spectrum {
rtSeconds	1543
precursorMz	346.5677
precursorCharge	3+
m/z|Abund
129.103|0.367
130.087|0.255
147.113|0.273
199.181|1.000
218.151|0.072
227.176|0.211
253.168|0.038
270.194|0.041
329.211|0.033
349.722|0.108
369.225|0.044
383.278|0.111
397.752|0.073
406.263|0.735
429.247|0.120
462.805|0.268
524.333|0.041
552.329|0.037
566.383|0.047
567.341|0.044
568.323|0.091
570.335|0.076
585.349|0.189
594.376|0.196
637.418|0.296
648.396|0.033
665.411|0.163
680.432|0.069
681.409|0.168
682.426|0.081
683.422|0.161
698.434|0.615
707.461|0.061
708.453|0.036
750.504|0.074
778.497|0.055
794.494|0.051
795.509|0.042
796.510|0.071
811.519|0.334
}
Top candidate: IILLRPNAK
P(correct): 99%
Could also be: none found
Modifications: none | Theoretical neutral mass: 1036.6757 Da | Mass error: +5.4 ppm | Matched intensity: 75% | Backbone bonds with an ion: 7 of 8 | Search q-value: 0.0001 | Species: Saccharomyces cerevisiae
Matched peaks: 199.181 (a2) | 406.263 (y7++) | 698.434 (y6) | 129.103 (y1-H2O) | 811.519 (y7) | 147.113 (y1) | 462.805 (y8++) | 130.087 (y1-NH3) | 227.176 (b2) | 585.349 (y5) | 681.409 (y6-NH3) | 429.247 (y4) | 383.278 (int LLR) | 349.722 (y6++) | 568.323 (y5-NH3) | 397.752 (y7-NH3++) | 218.151 (y2) | 794.494 (y7-NH3) | 270.194 (int LR)

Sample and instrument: Source species: Saccharomyces cerevisiae. Sample details: material: mitochondria; genotype: fmp40 deletion; method: Orbitrap Exploris 480, DDA positive mode. Cleaved with trypsin. Peptide fragmentation: HCD.